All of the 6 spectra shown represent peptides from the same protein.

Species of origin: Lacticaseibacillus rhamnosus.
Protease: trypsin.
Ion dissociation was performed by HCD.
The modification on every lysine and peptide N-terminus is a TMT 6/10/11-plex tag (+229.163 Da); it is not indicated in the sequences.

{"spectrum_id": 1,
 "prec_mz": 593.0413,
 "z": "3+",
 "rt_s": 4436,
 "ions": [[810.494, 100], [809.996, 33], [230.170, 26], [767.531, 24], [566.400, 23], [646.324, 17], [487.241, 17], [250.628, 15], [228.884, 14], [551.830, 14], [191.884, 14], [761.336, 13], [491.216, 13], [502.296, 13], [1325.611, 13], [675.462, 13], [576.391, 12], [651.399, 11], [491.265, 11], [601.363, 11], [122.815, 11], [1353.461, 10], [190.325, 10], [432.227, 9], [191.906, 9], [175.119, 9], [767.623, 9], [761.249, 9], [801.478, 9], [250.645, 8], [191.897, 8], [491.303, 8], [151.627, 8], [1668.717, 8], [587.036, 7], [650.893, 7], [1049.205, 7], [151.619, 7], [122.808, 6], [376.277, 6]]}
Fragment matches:
376.277 → y1 +K
576.391 → y3 +VT
675.462 → y4 +V
566.400 → y6++ +KV
432.227 → b2 +SD
646.324 → b4 +VD
502.296 → b5++ +K
551.830 → b6++ +V
601.363 → b7++ +V
650.893 → b8++ +V
587.036 → parent-H2O+++
230.170 → tag ion
651.399 → b8++ iso1
Best match: SDVDKVVVTK (confident)

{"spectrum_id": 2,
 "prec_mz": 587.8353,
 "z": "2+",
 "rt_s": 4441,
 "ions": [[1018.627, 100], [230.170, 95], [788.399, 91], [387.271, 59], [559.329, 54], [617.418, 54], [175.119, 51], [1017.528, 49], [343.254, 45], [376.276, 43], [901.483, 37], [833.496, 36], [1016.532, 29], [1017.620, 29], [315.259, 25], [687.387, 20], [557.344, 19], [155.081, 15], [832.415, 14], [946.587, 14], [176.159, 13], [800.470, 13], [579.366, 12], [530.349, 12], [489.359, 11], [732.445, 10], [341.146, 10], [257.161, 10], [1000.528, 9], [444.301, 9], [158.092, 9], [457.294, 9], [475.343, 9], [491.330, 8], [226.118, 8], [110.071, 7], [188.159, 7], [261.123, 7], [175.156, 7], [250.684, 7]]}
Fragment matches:
175.119 → y1 +R
387.271 → y3 +LV
832.415 → y7
343.254 → b1 +L
457.294 → b2 +N
788.399 → b5 +ESD
901.483 → b6 +L
158.092 → y1-NH3
257.161 → y2-NH3
315.259 → a1
230.170 → tag ion
Best match: LNESDLVR (confident)

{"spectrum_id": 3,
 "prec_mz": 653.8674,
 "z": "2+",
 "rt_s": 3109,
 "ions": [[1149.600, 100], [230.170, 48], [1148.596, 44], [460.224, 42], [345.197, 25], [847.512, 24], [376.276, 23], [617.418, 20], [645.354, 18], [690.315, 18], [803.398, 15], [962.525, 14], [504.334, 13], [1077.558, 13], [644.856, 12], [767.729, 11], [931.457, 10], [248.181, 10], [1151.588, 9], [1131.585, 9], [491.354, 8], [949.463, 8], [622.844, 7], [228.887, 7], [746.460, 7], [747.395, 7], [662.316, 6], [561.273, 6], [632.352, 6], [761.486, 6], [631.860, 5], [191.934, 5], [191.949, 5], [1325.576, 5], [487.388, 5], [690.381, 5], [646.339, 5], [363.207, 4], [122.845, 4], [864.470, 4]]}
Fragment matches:
376.276 → y1 +K
504.334 → y2 +Q
617.418 → y3 +L
746.460 → y4 +E
847.512 → y5 +T
345.197 → b1 +D
460.224 → b2 +D
561.273 → b3 +T
690.315 → b4 +E
803.398 → b5 +L
931.457 → b6 +Q
662.316 → a4
644.856 → parent-H2O++
645.354 → parent-NH3++
230.170 → tag ion
Best match: DDTELQK (confident)

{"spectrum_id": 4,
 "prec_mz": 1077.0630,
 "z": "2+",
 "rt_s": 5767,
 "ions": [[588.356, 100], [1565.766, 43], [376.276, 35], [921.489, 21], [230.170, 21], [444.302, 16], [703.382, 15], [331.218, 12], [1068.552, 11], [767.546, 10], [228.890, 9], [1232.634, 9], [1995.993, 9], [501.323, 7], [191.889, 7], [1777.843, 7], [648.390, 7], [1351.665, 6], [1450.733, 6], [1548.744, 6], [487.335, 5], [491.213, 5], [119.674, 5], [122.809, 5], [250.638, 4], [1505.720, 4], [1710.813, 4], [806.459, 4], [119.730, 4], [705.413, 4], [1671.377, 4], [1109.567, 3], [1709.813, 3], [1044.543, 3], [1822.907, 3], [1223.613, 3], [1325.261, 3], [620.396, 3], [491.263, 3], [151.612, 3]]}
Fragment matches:
376.276 → y1 +K
588.356 → y3 +PD
703.382 → y4 +D
1044.543 → y7 +NQV
1232.634 → y9 +ST
1505.720 → y12 +GTD
1709.813 → y14 +GF
1822.907 → y15 +I
331.218 → b1 +T
444.302 → b2 +I
501.323 → b3 +G
648.390 → b4 +F
705.413 → b5 +G
806.459 → b6 +T
921.489 → b7 +D
1109.567 → b9 +ST
1223.613 → b10 +N
1351.665 → b11 +Q
1450.733 → b12 +V
1565.766 → b13 +D
1777.843 → b15 +PD
1548.744 → b13-NH3
620.396 → a4
1068.552 → parent-NH3++
230.170 → tag ion
1710.813 → y14 iso1
Best match: TIGFGTDSTNQVDPDK (confident)

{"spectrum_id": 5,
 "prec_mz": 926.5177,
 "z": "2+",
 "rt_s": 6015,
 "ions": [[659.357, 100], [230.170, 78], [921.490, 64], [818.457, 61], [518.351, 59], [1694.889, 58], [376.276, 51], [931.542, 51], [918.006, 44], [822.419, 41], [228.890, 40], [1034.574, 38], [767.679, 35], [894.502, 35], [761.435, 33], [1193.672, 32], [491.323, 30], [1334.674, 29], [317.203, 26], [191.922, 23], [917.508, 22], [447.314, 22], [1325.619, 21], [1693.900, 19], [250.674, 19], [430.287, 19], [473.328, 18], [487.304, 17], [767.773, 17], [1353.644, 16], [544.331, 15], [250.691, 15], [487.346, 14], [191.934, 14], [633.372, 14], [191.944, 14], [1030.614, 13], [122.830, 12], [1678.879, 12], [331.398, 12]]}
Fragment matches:
376.276 → y1 +K
447.314 → y2 +A
518.351 → y3 +A
633.372 → y4 +D
761.435 → y5 +Q
818.457 → y6 +G
931.542 → y7 +I
1030.614 → y8 +V
1193.672 → y9 +Y
317.203 → b1 +S
430.287 → b2 +L
544.331 → b3 +N
659.357 → b4 +D
822.419 → b5 +Y
921.490 → b6 +V
1034.574 → b7 +I
1334.674 → b10 +GQD
917.508 → parent-H2O++
918.006 → parent-NH3++
230.170 → tag ion
Best match: SLNDYVIGQDAAK (confident)

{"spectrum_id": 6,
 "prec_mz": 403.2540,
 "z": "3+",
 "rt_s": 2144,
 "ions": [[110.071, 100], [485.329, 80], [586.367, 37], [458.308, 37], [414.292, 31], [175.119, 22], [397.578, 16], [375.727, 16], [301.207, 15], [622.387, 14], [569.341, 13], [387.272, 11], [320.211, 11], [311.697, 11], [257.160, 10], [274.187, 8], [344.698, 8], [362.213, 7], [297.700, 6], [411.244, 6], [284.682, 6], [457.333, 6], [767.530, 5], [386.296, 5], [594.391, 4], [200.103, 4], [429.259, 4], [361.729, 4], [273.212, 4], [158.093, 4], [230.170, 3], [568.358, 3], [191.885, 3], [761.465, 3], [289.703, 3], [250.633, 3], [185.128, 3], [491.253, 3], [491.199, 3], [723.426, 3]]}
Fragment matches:
175.119 → y1 +R
274.187 → y2 +V
387.272 → y3 +I
458.308 → y4 +A
586.367 → y5 +Q
723.426 → y6 +H
362.213 → y6++
301.207 → b1 +A
414.292 → b2 +I
485.329 → b3 +A
622.387 → b4 +H
311.697 → b4++
375.727 → b5++ +Q
411.244 → b6++ +A
158.093 → y1-NH3
257.160 → y2-NH3
569.341 → y5-NH3
273.212 → a1
386.296 → a2
457.333 → a3
594.391 → a4
397.578 → parent-NH3+++
185.128 → IA internal
200.103 → QA internal
110.071 → imm H
230.170 → tag ion
Best match: AIAHQAIVR (confident)

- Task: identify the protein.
  ATP-dependent Clp protease ATP-binding subunit ClpX (clpX, A0AAX0K357).

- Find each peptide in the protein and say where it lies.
  SLNDYVIGQDAAK (70-82), DDTELQK (105-111), TIGFGTDSTNQVDPDK (265-280), LNESDLVR (313-320), AIAHQAIVR (353-361), SDVDKVVVTK (387-396).

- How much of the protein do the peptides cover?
  63 of its 416 residues (15%).